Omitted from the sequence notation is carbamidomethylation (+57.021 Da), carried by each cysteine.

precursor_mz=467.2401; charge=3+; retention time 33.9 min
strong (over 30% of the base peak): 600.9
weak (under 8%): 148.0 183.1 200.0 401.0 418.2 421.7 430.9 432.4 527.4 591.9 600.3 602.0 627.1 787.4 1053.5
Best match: AQPVSKPKESAEE
Est. probability: 0.60
Other possibilities: something unlisted, 0.40
Peaks accounted for:
mz,ion
600.9,y11 2+
200.0,b2
627.1,b12 2+
591.9,y11-H2O 2+
401.0,y11 3+
183.1,b2-NH3
148.0,y1

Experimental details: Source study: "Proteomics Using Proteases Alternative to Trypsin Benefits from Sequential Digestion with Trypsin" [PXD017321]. Sample from Schizosaccharomyces pombe OY26. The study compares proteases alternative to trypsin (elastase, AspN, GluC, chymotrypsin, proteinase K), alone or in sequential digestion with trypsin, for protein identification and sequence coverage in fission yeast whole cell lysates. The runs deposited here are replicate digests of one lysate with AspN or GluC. Proteolysis: Glu-C. MS instrument: LTQ Orbitrap Elite | fragmentation: CID. Fragment tolerance: 0.5 m/z.